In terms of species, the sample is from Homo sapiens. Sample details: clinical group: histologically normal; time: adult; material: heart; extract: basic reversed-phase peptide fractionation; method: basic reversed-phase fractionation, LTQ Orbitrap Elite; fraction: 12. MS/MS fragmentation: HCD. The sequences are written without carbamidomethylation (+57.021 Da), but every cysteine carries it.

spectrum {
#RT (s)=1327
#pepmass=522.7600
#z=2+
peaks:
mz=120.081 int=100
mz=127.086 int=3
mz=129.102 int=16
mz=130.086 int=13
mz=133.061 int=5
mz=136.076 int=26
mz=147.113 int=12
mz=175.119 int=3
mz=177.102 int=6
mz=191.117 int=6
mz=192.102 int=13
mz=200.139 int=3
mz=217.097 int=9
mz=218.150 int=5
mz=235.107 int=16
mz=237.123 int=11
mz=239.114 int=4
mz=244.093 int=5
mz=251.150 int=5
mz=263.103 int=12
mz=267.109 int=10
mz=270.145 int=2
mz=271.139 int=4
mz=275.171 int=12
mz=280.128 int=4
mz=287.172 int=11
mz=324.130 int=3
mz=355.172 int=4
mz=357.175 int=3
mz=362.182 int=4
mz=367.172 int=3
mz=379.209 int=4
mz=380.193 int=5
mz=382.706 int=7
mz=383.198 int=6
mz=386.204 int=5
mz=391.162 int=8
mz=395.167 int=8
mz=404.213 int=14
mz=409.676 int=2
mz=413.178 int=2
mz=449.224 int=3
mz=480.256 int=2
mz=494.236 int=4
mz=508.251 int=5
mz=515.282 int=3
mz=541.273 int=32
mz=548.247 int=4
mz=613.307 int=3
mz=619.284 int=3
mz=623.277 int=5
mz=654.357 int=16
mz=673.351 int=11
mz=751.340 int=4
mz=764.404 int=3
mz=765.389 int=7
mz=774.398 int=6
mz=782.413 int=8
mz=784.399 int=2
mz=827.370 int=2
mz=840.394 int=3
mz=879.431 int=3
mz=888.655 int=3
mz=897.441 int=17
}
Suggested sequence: FDQLHEGAK (0.99)
Mods: none; Molecular formula: C46H69N13O15; Matched intensity: 71%; Bond coverage: 8 of 8; Taxon: Homo sapiens; Observed mass: 1043.505 Da
Peak assignments: imm F 120.081, y1-H2O 129.102, y1-NH3 130.086, y1 147.113, y2-H2O 200.139, y2 218.150, a2 235.107, internal HE-CO 239.114, internal DQ 244.093, internal LH 251.150, b2 263.103, internal HE 267.109, y5²⁺ 271.139, y3 275.171, internal HEG 324.130, internal DQL 357.175, internal LHE-H2O 362.182, internal QLH 379.209, internal LHE 380.193, y7-H2O²⁺ 382.706, y7-NH3²⁺ 383.198, y4-H2O 386.204, b3 391.162, internal HEGA 395.167, y4 404.213, y8²⁺ 449.224, internal DQLH 494.236, internal QLHE 508.251, y5 541.273, y6 654.357, y7-H2O 764.404, y7-NH3 765.389, y7 782.413, b7 827.370, y8-H2O 879.431, y8 897.441